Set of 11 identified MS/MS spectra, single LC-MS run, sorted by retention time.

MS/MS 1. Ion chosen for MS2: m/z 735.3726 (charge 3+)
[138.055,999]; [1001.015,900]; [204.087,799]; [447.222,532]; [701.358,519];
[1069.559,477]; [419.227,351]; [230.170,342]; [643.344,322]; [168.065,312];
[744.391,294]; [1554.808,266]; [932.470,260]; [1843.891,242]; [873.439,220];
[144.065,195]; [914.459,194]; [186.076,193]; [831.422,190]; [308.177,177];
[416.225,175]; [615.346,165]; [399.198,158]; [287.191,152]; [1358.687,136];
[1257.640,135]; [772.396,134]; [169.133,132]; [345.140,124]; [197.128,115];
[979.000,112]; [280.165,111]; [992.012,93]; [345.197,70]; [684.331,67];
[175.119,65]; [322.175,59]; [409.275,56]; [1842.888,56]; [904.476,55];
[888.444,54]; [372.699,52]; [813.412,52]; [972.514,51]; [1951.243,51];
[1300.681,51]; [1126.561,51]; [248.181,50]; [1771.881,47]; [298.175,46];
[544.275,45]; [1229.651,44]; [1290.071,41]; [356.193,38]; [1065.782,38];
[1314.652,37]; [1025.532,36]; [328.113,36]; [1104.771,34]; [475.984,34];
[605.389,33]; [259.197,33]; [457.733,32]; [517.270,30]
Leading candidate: [TMT6plex]-GC[Carbamidomethyl]PVTSTPVTAPSTPSGR with O-linked sugar of composition HexNAc1 (+203.079 Da); the site is not settled [90%]
Assignments: 175.119 -> y1, 416.225 -> y4, 517.270 -> y5, 701.358 -> y7, 772.396 -> y8, 873.439 -> y9, 972.514 -> y10, 1069.559 -> y11, 1257.640 -> y13, 1358.687 -> y14, 1554.808 -> y16, 287.191 -> b1, 447.222 -> b2, 544.275 -> b3, 643.344 -> b4, 744.391 -> b5, 831.422 -> b6, 932.470 -> b7, 1229.651 -> b10, 1300.681 -> b11, 399.198 -> y4-17, 684.331 -> y7-17, 813.412 -> b6-18, 914.459 -> b7-18, 259.197 -> a1, 419.227 -> a2, 615.346 -> a4, 904.476 -> a7, 138.055 -> HexNAc fragment oxonium, 144.065 -> HexNAc fragment oxonium, 168.065 -> HexNAc-2H2O oxonium, 186.076 -> HexNAc-H2O oxonium, 204.087 -> HexNAc oxonium, 1001.015 -> Y0^2, 169.133 -> PV-28 internal, 197.128 -> PV internal, 280.165 -> PVT-18 internal, 298.175 -> PVT internal, 230.170 -> intact tag

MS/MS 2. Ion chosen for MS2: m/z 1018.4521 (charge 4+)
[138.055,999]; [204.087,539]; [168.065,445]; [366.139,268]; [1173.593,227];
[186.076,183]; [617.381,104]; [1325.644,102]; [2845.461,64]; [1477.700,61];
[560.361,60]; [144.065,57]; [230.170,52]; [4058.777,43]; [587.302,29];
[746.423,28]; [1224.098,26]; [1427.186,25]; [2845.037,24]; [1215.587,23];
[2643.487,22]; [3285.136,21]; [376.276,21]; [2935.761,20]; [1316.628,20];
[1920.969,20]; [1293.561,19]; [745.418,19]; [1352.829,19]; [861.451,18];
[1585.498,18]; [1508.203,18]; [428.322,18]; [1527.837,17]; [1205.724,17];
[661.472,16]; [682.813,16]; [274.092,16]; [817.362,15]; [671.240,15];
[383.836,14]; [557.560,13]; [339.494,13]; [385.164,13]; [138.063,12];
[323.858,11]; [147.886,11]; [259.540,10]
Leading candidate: [TMT6plex]-WN[Glycan:HexNAc4Hex5]NTGC[Carbamidomethyl]QALPSQDEGPSK[TMT6plex] with an M+1 precursor [90%]
Calculated mass: 4068.7769 Da; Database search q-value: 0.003; Stretches of unproven order: W1-L9, P10-Q12, P16-S17
Assignments: 376.276 -> y1, 560.361 -> y3, 617.381 -> y4, 746.423 -> y5, 861.451 -> y6, 1173.593 -> y9, 587.302 -> y9^2, 138.055 -> HexNAc fragment oxonium, 144.065 -> HexNAc fragment oxonium, 168.065 -> HexNAc-2H2O oxonium, 186.076 -> HexNAc-H2O oxonium, 204.087 -> HexNAc oxonium, 366.139 -> HexHexNAc oxonium, 1224.098 -> Y0^2, 1325.644 -> Y1^2, 1427.186 -> Y2^2, 1508.203 -> Y3^2, 230.170 -> intact tag

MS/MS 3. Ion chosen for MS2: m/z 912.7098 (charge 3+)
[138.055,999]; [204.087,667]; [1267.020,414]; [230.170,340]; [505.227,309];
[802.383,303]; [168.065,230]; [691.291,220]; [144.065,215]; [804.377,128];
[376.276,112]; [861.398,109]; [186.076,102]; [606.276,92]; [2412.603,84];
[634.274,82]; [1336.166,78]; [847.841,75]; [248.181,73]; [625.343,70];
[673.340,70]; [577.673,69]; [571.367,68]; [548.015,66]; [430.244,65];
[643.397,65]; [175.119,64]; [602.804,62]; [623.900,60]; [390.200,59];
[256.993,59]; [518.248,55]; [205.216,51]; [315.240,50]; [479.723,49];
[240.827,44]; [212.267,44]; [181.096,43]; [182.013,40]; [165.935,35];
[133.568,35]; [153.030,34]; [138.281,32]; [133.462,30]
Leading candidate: [TMT6plex]-C[Carbamidomethyl]DEGLGGSGSC[Carbamidomethyl]FC[Carbamidomethyl]DEGWTGPR + O-linked sugar of composition HexNAc1 (+203.079 Da) (site open) [90%]
Assignments: 175.119 -> y1, 430.244 -> y4, 673.340 -> y6, 802.383 -> y7, 390.200 -> b1, 505.227 -> b2, 634.274 -> b3, 691.291 -> b4, 804.377 -> b5, 861.398 -> b6, 606.276 -> a3, 138.055 -> HexNAc fragment oxonium, 144.065 -> HexNAc fragment oxonium, 168.065 -> HexNAc-2H2O oxonium, 186.076 -> HexNAc-H2O oxonium, 204.087 -> HexNAc oxonium, 1267.020 -> Y0^2, 230.170 -> intact tag

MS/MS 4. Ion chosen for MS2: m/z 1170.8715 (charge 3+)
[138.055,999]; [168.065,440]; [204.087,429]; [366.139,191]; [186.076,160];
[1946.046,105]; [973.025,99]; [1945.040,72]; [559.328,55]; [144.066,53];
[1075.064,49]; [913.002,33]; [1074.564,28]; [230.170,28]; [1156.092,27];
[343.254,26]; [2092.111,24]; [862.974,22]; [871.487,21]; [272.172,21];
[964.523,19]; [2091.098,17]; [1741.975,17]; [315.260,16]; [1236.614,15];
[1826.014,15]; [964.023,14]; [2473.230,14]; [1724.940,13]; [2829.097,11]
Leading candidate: [TMT6plex]-ITDIEN[Glycan:HexNAc4Hex5Fuc1]GSLANIPR [90%]
Calculated mass: 3509.5968 Da; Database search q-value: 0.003; Stretches of unproven order: T2-D3, I4-I12, P13-R14
Assignments: 272.172 -> y2, 343.254 -> b1, 559.328 -> b3, 315.260 -> a1, 138.055 -> HexNAc fragment oxonium, 144.066 -> HexNAc fragment oxonium, 168.065 -> HexNAc-2H2O oxonium, 186.076 -> HexNAc-H2O oxonium, 204.087 -> HexNAc oxonium, 366.139 -> HexHexNAc oxonium, 871.487 -> Y0^2, 973.025 -> Y1^2, 1074.564 -> Y2^2, 1236.614 -> Y4^2, 1741.975 -> Y0, 1945.040 -> Y1, 2091.098 -> Y1+Fuc, 230.170 -> intact tag, 1075.064 -> Y2^2 iso1, 1946.046 -> Y1 iso1, 2092.111 -> Y1+Fuc iso1

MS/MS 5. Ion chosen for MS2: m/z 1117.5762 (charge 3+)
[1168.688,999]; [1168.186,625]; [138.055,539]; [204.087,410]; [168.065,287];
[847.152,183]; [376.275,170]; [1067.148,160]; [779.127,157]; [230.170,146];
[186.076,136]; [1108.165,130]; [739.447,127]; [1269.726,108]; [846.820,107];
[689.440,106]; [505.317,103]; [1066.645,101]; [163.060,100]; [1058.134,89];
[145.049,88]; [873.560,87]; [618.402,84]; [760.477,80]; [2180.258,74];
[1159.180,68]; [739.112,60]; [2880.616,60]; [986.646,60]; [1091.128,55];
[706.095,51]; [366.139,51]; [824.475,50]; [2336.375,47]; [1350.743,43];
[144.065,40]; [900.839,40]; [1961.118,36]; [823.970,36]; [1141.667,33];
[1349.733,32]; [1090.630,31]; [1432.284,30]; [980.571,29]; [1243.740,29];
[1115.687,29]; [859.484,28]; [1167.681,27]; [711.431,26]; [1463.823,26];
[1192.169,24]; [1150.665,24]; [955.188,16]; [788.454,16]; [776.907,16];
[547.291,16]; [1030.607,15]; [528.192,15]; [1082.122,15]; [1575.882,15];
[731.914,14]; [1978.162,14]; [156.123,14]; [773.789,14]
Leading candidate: [TMT6plex]-N[Glycan:HexNAc2Hex5]STK[TMT6plex]QEILAALEK[TMT6plex] with an M+2 precursor [90%]
Calculated mass: 3347.7050 Da; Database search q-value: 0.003; Stretches of unproven order: N1-K4
Assignments: 376.275 -> y1, 505.317 -> y2, 618.402 -> y3, 689.440 -> y4, 760.477 -> y5, 873.560 -> y6, 986.646 -> y7, 1115.687 -> y8, 1243.740 -> y9, 138.055 -> HexNAc fragment oxonium, 144.065 -> HexNAc fragment oxonium, 168.065 -> HexNAc-2H2O oxonium, 186.076 -> HexNAc-H2O oxonium, 204.087 -> HexNAc oxonium, 366.139 -> HexHexNAc oxonium, 528.192 -> Hex2HexNAc oxonium, 711.431 -> Y0^3, 779.127 -> Y1^3, 846.820 -> Y2^3, 900.839 -> Y3^3, 1066.645 -> Y0^2, 1168.186 -> Y1^2, 1269.726 -> Y2^2, 1350.743 -> Y3^2, 230.170 -> intact tag, 847.152 -> Y2^3 iso1, 1067.148 -> Y0^2 iso1, 1168.688 -> Y1^2 iso1

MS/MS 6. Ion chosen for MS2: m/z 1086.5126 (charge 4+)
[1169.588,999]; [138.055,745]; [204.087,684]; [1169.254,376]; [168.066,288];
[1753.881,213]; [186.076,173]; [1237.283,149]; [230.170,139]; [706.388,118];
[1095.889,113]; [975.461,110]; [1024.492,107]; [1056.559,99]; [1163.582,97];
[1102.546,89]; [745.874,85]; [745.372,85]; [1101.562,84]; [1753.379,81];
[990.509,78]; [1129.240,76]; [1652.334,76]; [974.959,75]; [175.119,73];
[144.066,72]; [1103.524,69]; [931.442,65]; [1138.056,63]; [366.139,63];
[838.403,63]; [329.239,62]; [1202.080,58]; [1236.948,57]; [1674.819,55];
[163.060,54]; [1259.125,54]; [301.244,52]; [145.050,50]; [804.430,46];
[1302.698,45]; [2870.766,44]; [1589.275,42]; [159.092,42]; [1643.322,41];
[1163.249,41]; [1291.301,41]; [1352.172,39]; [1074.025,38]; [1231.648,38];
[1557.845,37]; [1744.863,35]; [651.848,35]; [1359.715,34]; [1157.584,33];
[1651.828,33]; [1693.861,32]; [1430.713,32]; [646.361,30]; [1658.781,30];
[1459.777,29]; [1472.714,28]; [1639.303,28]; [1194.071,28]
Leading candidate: [TMT6plex]-VN[Glycan:HexNAc2Hex3Fuc1]GTWLQAGVVSWGEGC[Carbamidomethyl]AQPNRPGIYTR with an M+2 precursor [90%]
Calculated mass: 4340.0369 Da; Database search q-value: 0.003; Stretches of unproven order: G3-L6, G14-E15, G16-R22, P23-T27
Assignments: 175.119 -> y1, 706.388 -> y6, 745.372 -> y13^2, 838.403 -> y15^2, 931.442 -> y16^2, 974.959 -> y17^2, 1024.492 -> y18^2, 1074.025 -> y19^2, 1102.546 -> y20^2, 1138.056 -> y21^2, 1202.080 -> y22^2, 1430.713 -> y26^2, 329.239 -> b1, 1056.559 -> y9-17, 1472.714 -> y13-17, 1658.781 -> y15-17, 301.244 -> a1, 138.055 -> HexNAc fragment oxonium, 144.066 -> HexNAc fragment oxonium, 168.066 -> HexNAc-2H2O oxonium, 186.076 -> HexNAc-H2O oxonium, 204.087 -> HexNAc oxonium, 366.139 -> HexHexNAc oxonium, 1101.562 -> Y0^3, 1169.254 -> Y1^3, 1236.948 -> Y2^3, 1651.828 -> Y0^2, 1753.379 -> Y1^2, 159.092 -> imm(W), 230.170 -> intact tag, 745.874 -> y13^2 iso1, 975.461 -> y17^2 iso1, 1169.588 -> Y1^3 iso1, 1237.283 -> Y2^3 iso1, 1652.334 -> Y0^2 iso1, 1753.881 -> Y1^2 iso1

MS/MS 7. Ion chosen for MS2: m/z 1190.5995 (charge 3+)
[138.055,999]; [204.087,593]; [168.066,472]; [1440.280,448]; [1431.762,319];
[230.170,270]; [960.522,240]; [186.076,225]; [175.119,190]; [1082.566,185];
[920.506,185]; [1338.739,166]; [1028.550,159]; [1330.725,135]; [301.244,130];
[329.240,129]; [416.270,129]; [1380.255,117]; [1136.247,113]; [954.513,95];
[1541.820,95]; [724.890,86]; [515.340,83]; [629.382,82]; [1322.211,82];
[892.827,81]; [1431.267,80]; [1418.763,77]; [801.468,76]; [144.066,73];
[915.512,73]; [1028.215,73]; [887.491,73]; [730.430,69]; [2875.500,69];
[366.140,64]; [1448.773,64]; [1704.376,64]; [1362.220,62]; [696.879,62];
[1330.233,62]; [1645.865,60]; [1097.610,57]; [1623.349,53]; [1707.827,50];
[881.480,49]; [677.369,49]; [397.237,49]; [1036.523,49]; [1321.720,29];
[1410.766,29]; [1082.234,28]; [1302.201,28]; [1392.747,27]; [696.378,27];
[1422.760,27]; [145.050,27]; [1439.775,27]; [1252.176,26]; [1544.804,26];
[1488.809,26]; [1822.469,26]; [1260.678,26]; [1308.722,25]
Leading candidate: [TMT6plex]-VSVNTAN[Glycan:HexNAc2Hex3]VTLGPQLMEVTVYRR with an M+1 precursor [90%]
Calculated mass: 3567.7804 Da; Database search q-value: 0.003; Stretches of unproven order: V8-L10, P12-E16, V17-R21
Assignments: 175.119 -> y1, 397.237 -> y6^2, 696.378 -> y11^2, 1448.773 -> y12, 724.890 -> y12^2, 881.480 -> y15^2, 329.240 -> b1, 416.270 -> b2, 515.340 -> b3, 629.382 -> b4, 730.430 -> b5, 801.468 -> b6, 915.512 -> b7, 677.369 -> y5-17, 1036.523 -> y8-17, 1645.865 -> y14-17, 1097.610 -> b9-18, 301.244 -> a1, 138.055 -> HexNAc fragment oxonium, 144.066 -> HexNAc fragment oxonium, 168.066 -> HexNAc-2H2O oxonium, 186.076 -> HexNAc-H2O oxonium, 204.087 -> HexNAc oxonium, 366.140 -> HexHexNAc oxonium, 892.827 -> Y0^3, 960.522 -> Y1^3, 1028.215 -> Y2^3, 1082.234 -> Y3^3, 1136.247 -> Y4^3, 1338.739 -> Y0^2, 1440.280 -> Y1^2, 1541.820 -> Y2^2, 230.170 -> intact tag, 696.879 -> y11^2 iso1, 1028.550 -> Y2^3 iso1, 1082.566 -> Y3^3 iso1

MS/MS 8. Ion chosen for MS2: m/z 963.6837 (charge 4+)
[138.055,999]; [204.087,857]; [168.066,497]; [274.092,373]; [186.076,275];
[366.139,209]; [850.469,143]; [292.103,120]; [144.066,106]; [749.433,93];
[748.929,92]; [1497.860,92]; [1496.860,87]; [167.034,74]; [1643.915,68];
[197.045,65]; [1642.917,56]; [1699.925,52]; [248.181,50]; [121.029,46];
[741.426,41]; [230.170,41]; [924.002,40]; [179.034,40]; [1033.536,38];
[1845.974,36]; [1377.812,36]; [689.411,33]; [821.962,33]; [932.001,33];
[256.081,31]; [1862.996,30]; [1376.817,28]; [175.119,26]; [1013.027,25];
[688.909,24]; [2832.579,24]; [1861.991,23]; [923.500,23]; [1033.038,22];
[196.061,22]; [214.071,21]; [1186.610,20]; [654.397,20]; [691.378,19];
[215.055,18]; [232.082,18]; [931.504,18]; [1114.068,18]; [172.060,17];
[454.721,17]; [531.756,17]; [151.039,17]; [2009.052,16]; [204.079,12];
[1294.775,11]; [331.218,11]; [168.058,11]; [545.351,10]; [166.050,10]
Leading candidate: [TMT6plex]-TLTLFNVTR, glycosylated (about 2556 Da of glycan, composition uncertain), taking the precursor as the M+2 isotope peak [90%]
Assignments: 175.119 -> y1, 749.433 -> y6, 850.469 -> y7, 331.218 -> b1, 545.351 -> b3, 138.055 -> HexNAc fragment oxonium, 144.066 -> HexNAc fragment oxonium, 168.066 -> HexNAc-2H2O oxonium, 186.076 -> HexNAc-H2O oxonium, 204.087 -> HexNAc oxonium, 366.139 -> HexHexNAc oxonium, 748.929 -> Y1^2, 931.504 -> Y3^2, 1496.860 -> Y1, 1699.925 -> Y2, 1861.991 -> Y3, 230.170 -> intact tag, 932.001 -> Y3^2 iso1, 1497.860 -> Y1 iso1, 1862.996 -> Y3 iso1

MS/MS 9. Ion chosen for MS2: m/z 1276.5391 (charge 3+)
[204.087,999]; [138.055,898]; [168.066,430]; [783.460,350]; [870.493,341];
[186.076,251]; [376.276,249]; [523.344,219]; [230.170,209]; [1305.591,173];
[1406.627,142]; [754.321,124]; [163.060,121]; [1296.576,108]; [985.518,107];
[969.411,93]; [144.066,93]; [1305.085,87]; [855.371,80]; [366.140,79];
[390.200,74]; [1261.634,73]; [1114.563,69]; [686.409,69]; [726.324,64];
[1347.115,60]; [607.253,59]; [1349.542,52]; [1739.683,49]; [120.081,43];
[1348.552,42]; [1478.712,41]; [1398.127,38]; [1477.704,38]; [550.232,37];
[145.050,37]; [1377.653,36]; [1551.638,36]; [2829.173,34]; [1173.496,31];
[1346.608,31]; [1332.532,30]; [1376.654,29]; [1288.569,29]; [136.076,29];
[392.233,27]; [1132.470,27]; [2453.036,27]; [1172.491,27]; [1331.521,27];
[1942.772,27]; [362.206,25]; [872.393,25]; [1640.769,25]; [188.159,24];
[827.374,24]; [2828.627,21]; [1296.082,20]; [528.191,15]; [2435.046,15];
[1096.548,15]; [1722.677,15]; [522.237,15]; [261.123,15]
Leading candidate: [TMT6plex]-C[Carbamidomethyl]C[Carbamidomethyl]GFTN[Glycan:HexNAc2Hex5]YTDFEDSPYFK[TMT6plex] with an M+2 precursor [90%]
Calculated mass: 3824.5885 Da; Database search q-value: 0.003; Stretches of unproven order: none
Assignments: 376.276 -> y1, 523.344 -> y2, 686.409 -> y3, 783.460 -> y4, 392.233 -> y4^2, 870.493 -> y5, 985.518 -> y6, 1114.563 -> y7, 1261.634 -> y8, 1376.654 -> y9, 1477.704 -> y10, 1640.769 -> y11, 390.200 -> b1, 550.232 -> b2, 607.253 -> b3, 754.321 -> b4, 855.371 -> b5, 969.411 -> b6, 1132.470 -> b7, 1348.552 -> b9, 1739.683 -> b12, 1096.548 -> y7-18, 1331.521 -> b9-17, 362.206 -> a1, 522.237 -> a2, 726.324 -> a4, 827.374 -> a5, 138.055 -> HexNAc fragment oxonium, 144.066 -> HexNAc fragment oxonium, 168.066 -> HexNAc-2H2O oxonium, 186.076 -> HexNAc-H2O oxonium, 204.087 -> HexNAc oxonium, 366.140 -> HexHexNAc oxonium, 528.191 -> Hex2HexNAc oxonium, 1305.085 -> Y0^2, 1406.627 -> Y1^2, 261.123 -> PY internal, 120.081 -> imm(F), 136.076 -> imm(Y), 230.170 -> intact tag, 1305.591 -> Y0^2 iso1, 1332.532 -> b9-17 iso1, 1377.653 -> y9 iso1, 1478.712 -> y10 iso1

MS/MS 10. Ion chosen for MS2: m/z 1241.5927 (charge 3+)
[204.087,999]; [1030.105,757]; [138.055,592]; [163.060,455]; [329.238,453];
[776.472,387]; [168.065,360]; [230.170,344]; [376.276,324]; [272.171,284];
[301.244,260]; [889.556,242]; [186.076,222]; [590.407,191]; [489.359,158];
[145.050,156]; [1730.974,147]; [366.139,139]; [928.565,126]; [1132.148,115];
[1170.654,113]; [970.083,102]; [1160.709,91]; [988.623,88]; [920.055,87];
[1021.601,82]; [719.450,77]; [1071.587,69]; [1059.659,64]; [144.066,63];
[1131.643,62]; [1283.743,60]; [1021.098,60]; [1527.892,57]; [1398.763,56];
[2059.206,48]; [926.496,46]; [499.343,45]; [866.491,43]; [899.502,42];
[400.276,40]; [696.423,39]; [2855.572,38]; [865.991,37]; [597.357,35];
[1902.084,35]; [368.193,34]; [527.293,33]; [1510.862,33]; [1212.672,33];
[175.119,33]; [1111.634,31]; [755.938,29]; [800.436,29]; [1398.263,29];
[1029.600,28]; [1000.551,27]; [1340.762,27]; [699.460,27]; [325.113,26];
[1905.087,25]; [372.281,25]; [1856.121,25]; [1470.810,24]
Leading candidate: [TMT6plex]-VPGN[Glycan:HexNAc2Hex9]VTAVLGETLK[TMT6plex] with an M+2 precursor [90%]
Calculated mass: 3719.7526 Da; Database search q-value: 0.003; Stretches of unproven order: P2-N4
Assignments: 376.276 -> y1, 489.359 -> y2, 590.407 -> y3, 719.450 -> y4, 776.472 -> y5, 889.556 -> y6, 988.623 -> y7, 1059.659 -> y8, 1160.709 -> y9, 1527.892 -> y13, 329.238 -> b1, 597.357 -> b4, 696.423 -> b5, 1510.862 -> y13-17, 755.938 -> y13-17^2, 301.244 -> a1, 138.055 -> HexNAc fragment oxonium, 144.066 -> HexNAc fragment oxonium, 168.065 -> HexNAc-2H2O oxonium, 186.076 -> HexNAc-H2O oxonium, 204.087 -> HexNAc oxonium, 366.139 -> HexHexNAc oxonium, 928.565 -> Y0^2, 1030.105 -> Y1^2, 1131.643 -> Y2^2, 1212.672 -> Y3^2, 1856.121 -> Y0, 2059.206 -> Y1, 368.193 -> PGNV internal, 230.170 -> intact tag, 1132.148 -> Y2^2 iso1

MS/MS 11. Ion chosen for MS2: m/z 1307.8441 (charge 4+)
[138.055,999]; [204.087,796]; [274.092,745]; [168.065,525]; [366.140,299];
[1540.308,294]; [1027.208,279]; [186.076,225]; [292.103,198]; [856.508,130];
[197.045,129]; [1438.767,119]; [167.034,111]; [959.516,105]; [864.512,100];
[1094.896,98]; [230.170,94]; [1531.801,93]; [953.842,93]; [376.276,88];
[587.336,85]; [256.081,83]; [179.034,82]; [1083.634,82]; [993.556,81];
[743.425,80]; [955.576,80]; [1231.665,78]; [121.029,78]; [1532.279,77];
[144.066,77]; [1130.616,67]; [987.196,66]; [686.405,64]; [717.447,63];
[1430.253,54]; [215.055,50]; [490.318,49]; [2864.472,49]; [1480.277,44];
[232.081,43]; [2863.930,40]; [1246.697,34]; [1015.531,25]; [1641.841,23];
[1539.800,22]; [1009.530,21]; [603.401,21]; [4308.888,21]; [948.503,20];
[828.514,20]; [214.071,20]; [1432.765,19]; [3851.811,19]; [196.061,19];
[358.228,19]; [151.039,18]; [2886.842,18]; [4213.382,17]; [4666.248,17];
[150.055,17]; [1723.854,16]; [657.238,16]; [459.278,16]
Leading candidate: [TMT6plex]-QTQVGIVQYGENVTHEFNLNK[TMT6plex] carrying about 2352 Da of N-glycan of unsettled composition [90%]
Assignments: 376.276 -> y1, 490.318 -> y2, 603.401 -> y3, 717.447 -> y4, 864.512 -> y5, 993.556 -> y6, 1130.616 -> y7, 1231.665 -> y8, 358.228 -> b1, 459.278 -> b2, 587.336 -> b3, 686.405 -> b4, 743.425 -> b5, 856.508 -> b6, 955.576 -> b7, 1083.634 -> b8, 1246.697 -> b9, 1432.765 -> b11, 828.514 -> a6, 138.055 -> HexNAc fragment oxonium, 144.066 -> HexNAc fragment oxonium, 168.065 -> HexNAc-2H2O oxonium, 186.076 -> HexNAc-H2O oxonium, 204.087 -> HexNAc oxonium, 274.092 -> NeuAc-H2O oxonium, 292.103 -> NeuAc oxonium, 366.140 -> HexHexNAc oxonium, 657.238 -> HexHexNAcNeuAc oxonium, 959.516 -> Y0^3, 1027.208 -> Y1^3, 1094.896 -> Y2^3, 1438.767 -> Y0^2, 1540.308 -> Y1^2, 1641.841 -> Y2^2, 230.170 -> intact tag

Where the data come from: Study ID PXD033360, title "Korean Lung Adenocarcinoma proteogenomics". The specimen is from Homo sapiens. The sample: material: lung tissue; clinical group: never-smoker lung adenocarcinoma without EGFR or ALK alteration; extract: tryptic peptides, high-pH reversed-phase fraction, global proteome; fraction: 7. Digestion: trypsin. Which instrument and fragmentation? Q Exactive and HCD.